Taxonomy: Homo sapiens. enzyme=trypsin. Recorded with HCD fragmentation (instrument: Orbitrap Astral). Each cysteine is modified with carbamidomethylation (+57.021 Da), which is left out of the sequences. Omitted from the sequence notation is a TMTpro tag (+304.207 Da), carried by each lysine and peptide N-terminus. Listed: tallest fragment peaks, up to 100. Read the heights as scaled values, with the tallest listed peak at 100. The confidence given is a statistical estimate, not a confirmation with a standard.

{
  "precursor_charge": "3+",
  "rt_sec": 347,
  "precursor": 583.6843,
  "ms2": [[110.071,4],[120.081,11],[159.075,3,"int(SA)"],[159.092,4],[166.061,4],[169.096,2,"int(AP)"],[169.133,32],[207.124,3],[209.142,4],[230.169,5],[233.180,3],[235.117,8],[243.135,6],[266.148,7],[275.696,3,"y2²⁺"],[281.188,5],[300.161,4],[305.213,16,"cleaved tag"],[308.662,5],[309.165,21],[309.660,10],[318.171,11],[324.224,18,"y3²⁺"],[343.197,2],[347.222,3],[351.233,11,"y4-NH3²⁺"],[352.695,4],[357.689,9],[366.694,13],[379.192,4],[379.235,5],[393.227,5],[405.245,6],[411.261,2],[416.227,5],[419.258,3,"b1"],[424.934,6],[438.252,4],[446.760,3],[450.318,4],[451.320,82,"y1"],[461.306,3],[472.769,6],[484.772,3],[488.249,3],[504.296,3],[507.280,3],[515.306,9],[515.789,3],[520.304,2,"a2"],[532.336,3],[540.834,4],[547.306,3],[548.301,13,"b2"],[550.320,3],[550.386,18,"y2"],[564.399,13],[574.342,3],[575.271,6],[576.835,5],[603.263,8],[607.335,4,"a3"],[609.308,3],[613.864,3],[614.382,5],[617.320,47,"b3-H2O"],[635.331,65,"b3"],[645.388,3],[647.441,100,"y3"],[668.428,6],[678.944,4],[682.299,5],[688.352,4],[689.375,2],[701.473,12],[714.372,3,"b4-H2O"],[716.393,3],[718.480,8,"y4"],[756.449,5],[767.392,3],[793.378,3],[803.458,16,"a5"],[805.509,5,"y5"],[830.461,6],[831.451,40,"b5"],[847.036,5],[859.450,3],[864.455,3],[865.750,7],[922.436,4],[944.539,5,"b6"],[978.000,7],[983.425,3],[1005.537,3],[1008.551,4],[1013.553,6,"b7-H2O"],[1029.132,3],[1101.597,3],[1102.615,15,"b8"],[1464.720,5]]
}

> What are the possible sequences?
#1 NESPVISAPVK (confidence 0.99)

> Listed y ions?
y1, y2, y3, y4 and y5.

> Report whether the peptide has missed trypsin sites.
Zero.

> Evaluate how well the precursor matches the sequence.
The deviation from the calculated m/z of 583.6849 is -1.1 ppm.